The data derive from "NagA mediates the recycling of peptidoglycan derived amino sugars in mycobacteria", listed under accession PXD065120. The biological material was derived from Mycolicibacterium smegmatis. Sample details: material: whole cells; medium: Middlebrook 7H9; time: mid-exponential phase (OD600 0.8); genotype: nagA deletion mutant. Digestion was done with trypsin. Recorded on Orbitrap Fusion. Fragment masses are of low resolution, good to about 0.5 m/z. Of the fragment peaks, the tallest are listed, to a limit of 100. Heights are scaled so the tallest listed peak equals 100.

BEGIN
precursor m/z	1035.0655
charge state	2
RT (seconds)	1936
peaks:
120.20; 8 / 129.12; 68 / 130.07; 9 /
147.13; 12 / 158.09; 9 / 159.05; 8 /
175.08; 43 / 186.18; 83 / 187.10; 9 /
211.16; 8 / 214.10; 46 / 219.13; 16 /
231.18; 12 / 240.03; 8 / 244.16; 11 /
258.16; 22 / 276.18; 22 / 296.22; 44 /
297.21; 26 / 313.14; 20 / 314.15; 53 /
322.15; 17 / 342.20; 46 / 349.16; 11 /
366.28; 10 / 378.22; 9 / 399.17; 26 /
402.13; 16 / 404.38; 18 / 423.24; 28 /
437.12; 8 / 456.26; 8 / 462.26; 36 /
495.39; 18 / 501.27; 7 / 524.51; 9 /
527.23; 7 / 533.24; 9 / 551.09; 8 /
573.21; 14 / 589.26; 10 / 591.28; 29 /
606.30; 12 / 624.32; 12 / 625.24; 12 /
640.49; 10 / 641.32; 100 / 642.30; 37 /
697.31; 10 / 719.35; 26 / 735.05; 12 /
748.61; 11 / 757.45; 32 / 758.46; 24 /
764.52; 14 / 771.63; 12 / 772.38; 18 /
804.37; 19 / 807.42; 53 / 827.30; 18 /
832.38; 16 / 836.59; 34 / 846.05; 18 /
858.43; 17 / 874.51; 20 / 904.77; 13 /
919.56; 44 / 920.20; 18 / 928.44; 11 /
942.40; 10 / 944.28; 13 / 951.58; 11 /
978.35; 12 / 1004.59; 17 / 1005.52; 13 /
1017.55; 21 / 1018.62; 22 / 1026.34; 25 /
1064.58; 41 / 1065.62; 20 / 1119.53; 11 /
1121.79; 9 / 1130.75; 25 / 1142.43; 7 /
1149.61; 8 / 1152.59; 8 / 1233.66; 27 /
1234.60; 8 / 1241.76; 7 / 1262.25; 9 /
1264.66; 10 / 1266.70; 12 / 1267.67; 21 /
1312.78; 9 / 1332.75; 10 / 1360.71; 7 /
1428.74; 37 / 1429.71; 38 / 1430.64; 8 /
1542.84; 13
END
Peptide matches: {"NVQGKPIVNSISLKEGEEK": 0.99}
Mods: none; Chemical formula: C89H153N25O31; Monoisotopic mass: 2068.1164 Da; Explained intensity: 39%; Backbone bonds with an ion: 16 of 18; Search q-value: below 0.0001; Organism: Mycolicibacterium smegmatis; Observed mass: 2068.116 Da
Ions assigned: 186.18 [a2] | 129.12 [y1-H2O] | 314.15 [a3] | 342.20 [b3] | 214.10 [b2] | 919.56 [y8] | 1429.71 [y13-NH3 isotope] | 1428.74 [y13-NH3] | 462.26 [y4] | 836.59 [b8] | 591.28 [y5] | 1233.66 [y11] | 719.35 [y6] | 399.17 [b4] | 1026.34 [p-H2O²⁺] | 258.16 [y2-H2O] | 276.18 [y2] | 832.38 [y7] | 1542.84 [y14] | 978.35 [y18²⁺] | 147.13 [y1] | 606.30 [b6-H2O] | 624.32 [b6] | 1119.53 [y10] | 1332.75 [y12] | 1234.60 [y11 isotope] | 527.23 [b5]